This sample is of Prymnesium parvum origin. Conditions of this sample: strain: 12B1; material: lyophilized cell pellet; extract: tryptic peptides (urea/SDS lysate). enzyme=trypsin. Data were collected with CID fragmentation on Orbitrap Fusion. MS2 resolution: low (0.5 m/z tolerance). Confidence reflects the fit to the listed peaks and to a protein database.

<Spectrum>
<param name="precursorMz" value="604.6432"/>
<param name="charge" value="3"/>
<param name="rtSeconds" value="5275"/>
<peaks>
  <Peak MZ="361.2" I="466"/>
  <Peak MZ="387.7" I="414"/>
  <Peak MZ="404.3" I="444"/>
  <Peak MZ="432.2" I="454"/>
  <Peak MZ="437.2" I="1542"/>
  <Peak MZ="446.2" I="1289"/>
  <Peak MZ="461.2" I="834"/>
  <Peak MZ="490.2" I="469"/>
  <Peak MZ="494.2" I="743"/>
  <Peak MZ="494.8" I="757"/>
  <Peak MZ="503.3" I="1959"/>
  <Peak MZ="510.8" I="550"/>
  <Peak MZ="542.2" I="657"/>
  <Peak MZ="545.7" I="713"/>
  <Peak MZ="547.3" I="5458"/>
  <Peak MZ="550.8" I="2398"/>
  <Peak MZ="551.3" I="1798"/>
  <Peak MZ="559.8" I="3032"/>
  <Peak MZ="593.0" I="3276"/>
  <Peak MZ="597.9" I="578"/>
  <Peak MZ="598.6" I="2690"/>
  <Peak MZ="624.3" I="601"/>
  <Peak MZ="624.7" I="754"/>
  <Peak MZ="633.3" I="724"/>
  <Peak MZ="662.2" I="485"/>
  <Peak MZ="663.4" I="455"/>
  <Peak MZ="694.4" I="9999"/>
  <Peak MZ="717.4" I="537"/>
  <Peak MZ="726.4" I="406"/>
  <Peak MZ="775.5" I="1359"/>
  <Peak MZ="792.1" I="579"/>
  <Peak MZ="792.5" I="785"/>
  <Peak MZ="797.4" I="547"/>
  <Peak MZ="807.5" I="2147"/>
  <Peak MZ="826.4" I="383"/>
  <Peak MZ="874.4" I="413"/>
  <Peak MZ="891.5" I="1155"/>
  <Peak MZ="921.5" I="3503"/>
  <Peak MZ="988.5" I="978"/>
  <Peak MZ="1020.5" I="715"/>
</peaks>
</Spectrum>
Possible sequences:
1. QTPHGGTLVNLFGEVDK | confident, 99%
Modifications: none; Mass error: -7.5 ppm; Share of listed intensity explained: 77%; Cleavages seen: 8 of 16; Protein's organism: Prymnesium parvum; Measured neutral mass: 1810.908 Da; Stretches of unproven order: Q1-T2, P3-L8, V15-K17
Marked peaks: 361.2 -> y3, 387.7 -> b8-H2O(2+), 404.3 -> y7(2+), 437.2 -> b9-H2O(2+), 446.2 -> b4-H2O or b9(2+), 461.2 -> y8(2+), 490.2 -> y4, 494.2 -> b10-H2O(2+), 503.3 -> b10(2+) or b5-H2O, 510.8 -> y9(2+), 547.3 -> y5, 550.8 -> b11-H2O(2+), 559.8 -> b11(2+), 598.6 -> precursor-H2O(3+), 633.3 -> b12(2+), 694.4 -> y6, 717.4 -> b14-H2O(2+), 726.4 -> b14(2+), 792.1 -> y15(2+), 792.5 -> b8, 807.5 -> y7, 891.5 -> b9, 921.5 -> y8, 988.5 -> b10-NH3, 1020.5 -> y9